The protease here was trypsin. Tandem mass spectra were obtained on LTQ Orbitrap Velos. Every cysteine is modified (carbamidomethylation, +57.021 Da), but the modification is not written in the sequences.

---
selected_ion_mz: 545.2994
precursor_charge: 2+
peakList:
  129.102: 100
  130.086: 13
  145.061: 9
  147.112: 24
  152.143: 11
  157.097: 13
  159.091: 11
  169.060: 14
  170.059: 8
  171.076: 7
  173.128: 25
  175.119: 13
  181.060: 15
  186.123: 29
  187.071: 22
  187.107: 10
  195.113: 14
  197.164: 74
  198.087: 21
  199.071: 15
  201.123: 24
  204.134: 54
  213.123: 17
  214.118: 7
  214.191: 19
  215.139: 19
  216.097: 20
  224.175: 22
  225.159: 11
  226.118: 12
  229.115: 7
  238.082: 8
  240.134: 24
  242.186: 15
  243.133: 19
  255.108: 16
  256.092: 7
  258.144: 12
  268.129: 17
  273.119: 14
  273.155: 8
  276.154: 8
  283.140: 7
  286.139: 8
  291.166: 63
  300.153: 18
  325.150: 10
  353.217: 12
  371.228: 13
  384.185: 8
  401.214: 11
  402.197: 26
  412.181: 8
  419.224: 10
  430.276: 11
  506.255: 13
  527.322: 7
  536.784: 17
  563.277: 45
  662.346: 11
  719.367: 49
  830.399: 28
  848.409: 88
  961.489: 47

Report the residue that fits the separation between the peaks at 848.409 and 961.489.
Spacing 113.080 -> leucine or isoleucine (L/I), residue mass 113.084.

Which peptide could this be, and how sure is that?
KIEGVGSQSGK - 0.99

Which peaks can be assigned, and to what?
y(1)-H2O (129.102) | y(1)-NH3 (130.086) | int(GS) (145.061) | y(1) (147.112) | int(GV) (157.097) | int(EG-H2O) (169.060) | y(2)-H2O (186.123) | int(EG) (187.071) | y(2)-NH3 (187.107) | int(SQ-H2O) (198.087) | y(2) (204.134) | int(GVG) (214.118) | a(2) (214.191) | int(IE-CO) (215.139) | int(SQ) (216.097) | b(2)-H2O (224.175) | b(2)-NH3 (225.159) | b(2) (242.186) | int(IE) (243.133) | int(GSQ-H2O) (255.108) | int(EGV-H2O) (268.129) | int(GSQ) (273.119) | y(3)-H2O (273.155) | int(EGV) (286.139) | y(3) (291.166) | int(IEG) (300.153) | b(3)-H2O (353.217) | b(3) (371.228) | y(4)-H2O (401.214) | y(4)-NH3 (402.197) | y(4) (419.224) | y(5) (506.255) | b(5) (527.322) | precursor-NH3 2+ (536.784) | y(6) (563.277) | y(7) (662.346) | y(8) (719.367) | y(9)-H2O (830.399) | y(9) (848.409) | y(10) (961.489)

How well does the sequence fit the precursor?
We calculate m/z 545.2986, so the error is +1.5 ppm.

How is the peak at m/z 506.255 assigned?
At m/z 506.255: y(5), corresponding to the last 5 residues (SQSGK), charge 1+.

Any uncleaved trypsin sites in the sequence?
1 skipped, after K1.

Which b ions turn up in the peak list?
b2, b3 and b5.